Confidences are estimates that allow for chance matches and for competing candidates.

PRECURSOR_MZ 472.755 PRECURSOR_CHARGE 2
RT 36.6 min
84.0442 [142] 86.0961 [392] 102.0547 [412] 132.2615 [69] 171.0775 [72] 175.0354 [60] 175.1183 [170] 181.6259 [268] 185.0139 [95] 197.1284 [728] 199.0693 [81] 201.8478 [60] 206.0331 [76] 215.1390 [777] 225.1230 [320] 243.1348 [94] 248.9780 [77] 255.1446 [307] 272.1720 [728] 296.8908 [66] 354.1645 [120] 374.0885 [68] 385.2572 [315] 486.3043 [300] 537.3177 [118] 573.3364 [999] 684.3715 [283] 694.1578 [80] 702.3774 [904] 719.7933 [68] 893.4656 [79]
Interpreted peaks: 84.0442 (imm. E-H2O) | 86.0961 (imm. L/I) | 102.0547 (a1) | 175.1183 (y1) | 215.1390 (a2) | 225.1230 (b2-H2O) | 243.1348 (b2) | 255.1446 (y2-NH3) | 272.1720 (y2) | 354.1645 (b3-H2O) | 385.2572 (y3) | 486.3043 (y4) | 573.3364 (y5) | 684.3715 (y6-H2O) | 702.3774 (y6)
Call: ELESTLPR - 0.99
PTMs: none; Elemental formula: C40H69N11O15; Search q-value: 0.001; Neutral mass: 943.495 Da; Residues whose order the peaks leave open: E1-L2

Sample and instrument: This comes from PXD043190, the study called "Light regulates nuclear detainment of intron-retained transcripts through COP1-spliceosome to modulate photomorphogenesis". The sample was sourced from Arabidopsis thaliana. Recorded for this sample: genotype: DCS2 overexpression (YFP tag); treatment: immunoprecipitation bait DCS2 (YFP tag). Enzyme: trypsin. Note that the data were acquired on Orbitrap Fusion with HCD fragmentation.